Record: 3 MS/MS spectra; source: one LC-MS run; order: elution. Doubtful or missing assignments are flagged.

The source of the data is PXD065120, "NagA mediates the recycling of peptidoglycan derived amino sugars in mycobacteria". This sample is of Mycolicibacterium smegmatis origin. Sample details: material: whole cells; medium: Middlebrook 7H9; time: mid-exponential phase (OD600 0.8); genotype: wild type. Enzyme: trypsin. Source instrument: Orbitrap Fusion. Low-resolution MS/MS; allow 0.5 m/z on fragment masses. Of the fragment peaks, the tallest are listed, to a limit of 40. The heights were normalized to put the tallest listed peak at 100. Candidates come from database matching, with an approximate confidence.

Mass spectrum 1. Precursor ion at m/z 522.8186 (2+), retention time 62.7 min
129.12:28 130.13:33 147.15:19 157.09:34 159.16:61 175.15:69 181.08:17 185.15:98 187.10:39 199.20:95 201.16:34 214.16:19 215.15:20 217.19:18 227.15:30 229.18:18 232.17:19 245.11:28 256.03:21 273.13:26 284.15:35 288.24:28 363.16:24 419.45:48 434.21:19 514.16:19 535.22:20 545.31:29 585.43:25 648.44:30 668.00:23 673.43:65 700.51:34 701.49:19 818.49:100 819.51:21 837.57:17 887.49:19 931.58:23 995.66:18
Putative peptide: ILGLLTATDK - 99%
Precursor error: -0.0 ppm
Intensity explained: 38%
Bonds covered: 8 of 9
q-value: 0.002
Protein match: tRNA pseudouridine synthase B (truB, I7G914)
Location: 64-73
Precursor neutral mass: 1043.623 Da
Stretches of unproven order: T8-D9
Assigned peaks: y1+ at 147.15 | y3+ at 363.16 | y4+ at 434.21 | y5+ at 535.22 | y6+ at 648.44 | y8+ at 818.49 | y9+ at 931.58 | b2+ at 227.15 | b3+ at 284.15 | y1-H2O+ at 129.12 | y1-NH3+ at 130.13 | y2-NH3+ at 245.11 | a2+ at 199.20 | y8+ isotope at 819.51

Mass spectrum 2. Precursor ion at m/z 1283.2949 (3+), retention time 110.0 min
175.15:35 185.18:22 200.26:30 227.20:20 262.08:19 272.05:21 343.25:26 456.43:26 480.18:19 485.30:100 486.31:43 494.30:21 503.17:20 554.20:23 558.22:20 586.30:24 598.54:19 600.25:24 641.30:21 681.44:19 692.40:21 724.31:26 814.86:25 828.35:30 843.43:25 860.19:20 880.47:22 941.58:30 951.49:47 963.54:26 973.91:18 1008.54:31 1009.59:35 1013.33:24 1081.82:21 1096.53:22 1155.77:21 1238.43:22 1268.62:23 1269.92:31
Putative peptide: LVALADGPNRMGFWVC(+57.02)DWC(+57.02)GHGSPRLSNPQKPPK - 45%; or AFGINPELVPSGEQSSLGLLDEFPPYDEVFDPVNR - 20%; or other - 35%
Precursor neutral mass: 3846.863 Da
Assigned peaks (best match): y9+ at 1008.54 | y16++ at 880.47 | y17++ at 973.91 | b12++ at 598.54 | y2-NH3+ at 227.20 | a2+ at 185.18

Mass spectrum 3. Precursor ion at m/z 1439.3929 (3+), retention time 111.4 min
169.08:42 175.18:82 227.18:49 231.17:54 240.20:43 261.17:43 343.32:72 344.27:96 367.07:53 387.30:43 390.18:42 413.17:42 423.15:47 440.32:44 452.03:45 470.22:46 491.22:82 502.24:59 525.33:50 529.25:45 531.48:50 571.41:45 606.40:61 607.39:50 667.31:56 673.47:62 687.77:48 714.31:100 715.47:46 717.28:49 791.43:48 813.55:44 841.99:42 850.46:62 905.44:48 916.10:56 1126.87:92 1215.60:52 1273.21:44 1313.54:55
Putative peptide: TEIFILAESLGGVESLIEYPGAMTHASTAGSQLEVPDDLVR - 90%
Precursor error: -0.0 ppm
Intensity explained: 34%
Bonds covered: 10 of 40
Precursor neutral mass: 4315.157 Da
Stretches of unproven order: T1-E2, A7-Y19, P20-E34, P36-D37, L39-V40
Assigned peaks: y1+ at 175.18 | y3+ at 387.30 | y4+ at 502.24 | y6+ at 714.31 | y7+ at 813.55 | y22++ at 1126.87 | b2+ at 231.17 | b3+ at 344.27 | b4+ at 491.22 | b6+ at 717.28 | y6+ isotope at 715.47